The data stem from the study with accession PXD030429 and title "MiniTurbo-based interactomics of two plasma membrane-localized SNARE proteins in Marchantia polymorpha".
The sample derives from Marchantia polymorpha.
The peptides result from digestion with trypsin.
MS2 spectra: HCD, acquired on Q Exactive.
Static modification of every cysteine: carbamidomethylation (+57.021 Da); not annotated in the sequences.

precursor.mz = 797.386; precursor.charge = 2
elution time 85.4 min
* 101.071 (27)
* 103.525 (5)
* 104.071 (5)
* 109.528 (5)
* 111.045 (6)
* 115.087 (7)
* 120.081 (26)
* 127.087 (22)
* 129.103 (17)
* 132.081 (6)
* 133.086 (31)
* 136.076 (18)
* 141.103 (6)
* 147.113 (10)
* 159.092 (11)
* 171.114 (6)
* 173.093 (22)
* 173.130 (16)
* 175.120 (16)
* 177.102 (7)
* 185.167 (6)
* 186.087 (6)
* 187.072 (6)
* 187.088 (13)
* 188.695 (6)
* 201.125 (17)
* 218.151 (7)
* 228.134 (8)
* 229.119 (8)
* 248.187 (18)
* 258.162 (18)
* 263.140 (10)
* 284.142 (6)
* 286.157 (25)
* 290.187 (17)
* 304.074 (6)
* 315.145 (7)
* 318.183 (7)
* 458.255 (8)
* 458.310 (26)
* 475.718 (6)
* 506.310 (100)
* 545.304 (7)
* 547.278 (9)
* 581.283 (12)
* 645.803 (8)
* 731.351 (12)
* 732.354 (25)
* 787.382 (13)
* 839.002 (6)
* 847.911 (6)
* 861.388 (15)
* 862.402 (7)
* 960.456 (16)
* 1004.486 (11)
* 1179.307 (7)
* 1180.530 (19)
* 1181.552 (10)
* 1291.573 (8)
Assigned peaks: 101.071 (immonium Q); 129.103 (y(1)-H2O); 136.076 (immonium Y); 147.113 (y(1)); 159.092 (immonium W); 201.125 (y(2)-NH3); 218.151 (y(2)); 258.162 (a(2)); 286.157 (b(2)); 547.278 (y(5)); 645.803 (y(12)-H2O 2+); 732.354 (y(7)); 861.388 (y(8)); 862.402 (b(7)); 960.456 (y(9)); 1180.530 (y(11)); 1291.573 (y(12)-NH3)
Putative peptide: VWQGYVEGQAEEAK [0.90]
Molecular formula: C71H104N18O24
Matched intensity: 33%
Bond coverage: 8 of 13
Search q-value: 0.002
Source protein: Ribonuclease (AXG93_1027s1120, A0A176W327)
Protein positions: 717-730
Organism: Marchantia polymorpha
Measured neutral mass: 1592.757 Da